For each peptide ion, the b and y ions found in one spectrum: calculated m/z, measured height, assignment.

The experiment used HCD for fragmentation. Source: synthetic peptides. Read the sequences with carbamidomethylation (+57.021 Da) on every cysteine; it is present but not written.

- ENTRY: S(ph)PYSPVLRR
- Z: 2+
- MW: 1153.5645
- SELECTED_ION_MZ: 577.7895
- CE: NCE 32
Peak m/z & Abundance & label \\
175.119 & 18 & y1 \\
320.716 & 8 & y5++ \\
331.220 & 1 & y2 \\
364.232 & 18 & y6++ \\
428.122 & 2 & b3 \\
444.304 & 2 & y3 \\
445.764 & 20 & y7++ \\
494.290 & 100 & y8++ \\
543.373 & 1 & y4 \\
640.425 & 15 & y5 \\
727.457 & 23 & y6 \\
890.521 & 3 & y7 \\

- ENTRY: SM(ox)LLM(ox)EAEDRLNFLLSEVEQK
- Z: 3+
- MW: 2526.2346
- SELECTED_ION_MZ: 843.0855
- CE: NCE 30
Peak m/z & Abundance & label \\
147.113 & 9 & y1 \\
235.075 & 100 & b2 \\
275.171 & 20 & y2 \\
348.159 & 69 & b3 \\
404.214 & 11 & y3 \\
461.243 & 10 & b4 \\
503.282 & 14 & y4 \\
604.768 & 2 & b10++ \\
608.278 & 4 & b5 \\
632.325 & 8 & y5 \\
718.331 & 6 & b12++ \\
719.357 & 29 & y6 \\
738.414 & 5 & y12++ \\
791.866 & 4 & b13++ \\
795.928 & 7 & y13++ \\
832.441 & 24 & y7 \\
860.449 & 8 & y14++ \\
895.968 & 17 & y15++ \\
945.525 & 11 & y8 \\
960.489 & 20 & y16++ \\
1034.007 & 26 & y17++ \\
1090.549 & 15 & y18++ \\
1092.594 & 6 & y9 \\
1147.091 & 13 & y19++ \\
1206.636 & 3 & y10 \\

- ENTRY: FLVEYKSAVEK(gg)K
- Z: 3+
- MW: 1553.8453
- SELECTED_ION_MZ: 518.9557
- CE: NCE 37
Peak m/z & Abundance & label \\
147.113 & 14 & y1 \\
261.160 & 100 & b2 \\
389.251 & 56 & y2 \\
452.267 & 16 & y7++ \\
518.293 & 48 & y3 \\
533.798 & 16 & y8++ \\
598.320 & 18 & y9++ \\
617.362 & 25 & y4 \\
647.854 & 23 & y10++ \\
688.399 & 31 & y5 \\
704.396 & 6 & y11++ \\
775.431 & 98 & y6 \\
903.526 & 28 & y7 \\
1066.589 & 16 & y8 \\
1195.632 & 5 & y9 \\

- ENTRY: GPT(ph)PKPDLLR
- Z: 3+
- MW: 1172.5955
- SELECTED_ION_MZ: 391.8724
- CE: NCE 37
Peak m/z & Abundance & label \\
155.081 & 10 & b2 \\
175.119 & 38 & y1 \\
288.203 & 16 & y2 \\
307.187 & 9 & y5++ \\
336.096 & 4 & b3 \\
371.235 & 10 & y6++ \\
401.287 & 37 & y3 \\
419.761 & 3 & y7++ \\
516.314 & 18 & y4 \\
613.367 & 100 & y5 \\
741.462 & 9 & y6 \\
838.515 & 6 & y7 \\

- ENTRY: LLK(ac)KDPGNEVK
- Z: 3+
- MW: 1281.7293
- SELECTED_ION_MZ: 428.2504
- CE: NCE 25
Peak m/z & Abundance & label \\
147.113 & 7 & y1 \\
227.175 & 11 & b2 \\
246.181 & 13 & y2 \\
320.705 & 12 & b5++ \\
322.174 & 19 & y6++ \\
369.231 & 1 & b6++ \\
375.224 & 1 & y3 \\
379.688 & 1 & y7++ \\
397.281 & 5 & b3 \\
397.742 & 2 & b7++ \\
443.735 & 8 & y8++ \\
454.764 & 1 & b8++ \\
489.267 & 4 & y4 \\
519.285 & 8 & b9++ \\
528.788 & 100 & y9++ \\
546.288 & 6 & y5 \\
568.819 & 1 & b10++ \\
585.330 & 60 & y10++ \\
640.403 & 8 & b5 \\
643.341 & 33 & y6 \\
758.368 & 8 & y7 \\
886.463 & 6 & y8 \\
1037.563 & 1 & b9 \\

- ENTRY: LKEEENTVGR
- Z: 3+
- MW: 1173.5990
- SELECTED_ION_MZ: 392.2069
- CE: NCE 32
Peak m/z & Abundance & label \\
175.119 & 35 & y1 \\
232.140 & 100 & y2 \\
242.186 & 7 & b2 \\
331.209 & 60 & y3 \\
371.229 & 6 & b3 \\
432.257 & 29 & y4 \\
500.271 & 3 & b4 \\
531.265 & 3 & y9++ \\
546.299 & 12 & y5 \\
629.314 & 4 & b5 \\
743.357 & 3 & b6 \\
804.385 & 4 & y7 \\
933.427 & 3 & y8 \\

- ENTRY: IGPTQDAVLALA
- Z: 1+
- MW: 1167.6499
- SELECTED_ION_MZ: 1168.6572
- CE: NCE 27
Peak m/z & Abundance & label \\
497.272 & 13 & b5 \\
612.299 & 35 & b6 \\
683.336 & 30 & b7 \\
782.404 & 95 & b8 \\
895.488 & 56 & b9 \\
966.525 & 100 & b10 \\
1079.609 & 54 & b11 \\